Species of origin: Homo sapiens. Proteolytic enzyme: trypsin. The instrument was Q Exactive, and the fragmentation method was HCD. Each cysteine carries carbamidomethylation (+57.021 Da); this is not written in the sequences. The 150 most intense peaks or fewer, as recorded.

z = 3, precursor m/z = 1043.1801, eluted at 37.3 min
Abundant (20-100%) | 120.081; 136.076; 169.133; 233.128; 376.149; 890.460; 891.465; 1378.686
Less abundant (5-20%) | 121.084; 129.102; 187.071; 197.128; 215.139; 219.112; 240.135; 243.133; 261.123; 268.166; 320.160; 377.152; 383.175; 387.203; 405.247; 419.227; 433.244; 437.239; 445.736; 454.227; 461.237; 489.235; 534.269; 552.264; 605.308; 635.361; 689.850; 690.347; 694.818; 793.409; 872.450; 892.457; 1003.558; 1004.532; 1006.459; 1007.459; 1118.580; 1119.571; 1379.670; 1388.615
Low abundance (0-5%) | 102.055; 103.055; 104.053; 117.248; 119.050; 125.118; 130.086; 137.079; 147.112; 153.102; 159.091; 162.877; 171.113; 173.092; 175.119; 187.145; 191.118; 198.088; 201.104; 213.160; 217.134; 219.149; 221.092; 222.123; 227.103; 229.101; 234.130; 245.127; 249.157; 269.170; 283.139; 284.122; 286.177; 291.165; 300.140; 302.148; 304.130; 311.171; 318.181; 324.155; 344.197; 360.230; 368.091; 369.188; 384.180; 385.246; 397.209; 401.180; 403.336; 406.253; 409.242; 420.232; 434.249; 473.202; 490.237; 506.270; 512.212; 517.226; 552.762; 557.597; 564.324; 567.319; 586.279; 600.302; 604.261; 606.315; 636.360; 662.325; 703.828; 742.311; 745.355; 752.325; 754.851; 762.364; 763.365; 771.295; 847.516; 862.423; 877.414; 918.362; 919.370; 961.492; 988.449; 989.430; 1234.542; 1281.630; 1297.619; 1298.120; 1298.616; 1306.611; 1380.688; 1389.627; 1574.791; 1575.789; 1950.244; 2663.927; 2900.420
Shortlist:
  [-17.0265]-QKFFAGSQEPMATFPVPYDLPPELYGSK (99%)
PTMs: cyclisation to pyroglutamate on the N-terminus; Formula: C148H211N31O42S; Monoisotopic mass: 3126.5049 Da; Precursor error: +4.3 ppm; Matched intensity: 77%; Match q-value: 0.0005; From protein: Tyrosyl-DNA phosphodiesterase 1 (TDP1, Q9NUW8)
Ion assignments:
y1	147.11
y3	291.17
y4	454.23
y5	567.32
y7	793.41
y7(2+)	397.21
y8	890.46
y8(2+)	445.74
y9	1003.56
y10	1118.58
y11	1281.63
y12	1378.69
y12(2+)	689.85
y14	1574.79
y24(2+)	1297.62
b2	240.14
b3	387.20
b4	534.27
b5	605.31
b6	662.33
b8	877.41
b9	1006.46
b10(2+)	552.26
b11	1234.54
b13(2+)	703.83
y1-H2O	129.10
y1-NH3	130.09
y8-H2O	872.45
b2-H2O	222.12
b3-H2O	369.19
b9-H2O	988.45
b9-NH3	989.43
b13-H2O	1388.62
b13-H2O(2+)	694.82
int(PV-CO)	169.13
int(AT)	173.09
int(FA-CO)	191.12
int(PV)	197.13
int(PM-CO)	201.10
int(EL-CO)	215.14
int(FP-CO)	217.13
int(FA)	219.11
int(YG)	221.09
int(EP)	227.10
int(PM)	229.10
int(PY-CO)	233.13
int(EL)	243.13
int(FP)	245.13
int(PY)	261.12
int(PMA)	300.14
int(ATF-H2O)	302.15
int(MAT)	304.13
int(ATF)	320.16
int(PPE)	324.16
int(FPV)	344.20
int(PYD)	376.15
int(LPPE)	437.24
int(PYDL)	489.24
int(PPELY)	600.30
immonium E	102.06
immonium M	104.05
immonium F	120.08
immonium Y	136.08
immonium F+i	121.08
immonium Y+i	137.08
int(PY-CO)+i	234.13
int(PYD)+i	377.15
int(PYDL)+i	490.24
b10(2+)+i	552.76
b5+i	606.32
y12(2+)+i	690.35
y8+i	891.47
b9+i	1007.46
y24(2+)+i	1298.12
y24(2+)+2i	1298.62
b13-H2O+i	1389.63
y14+i	1575.79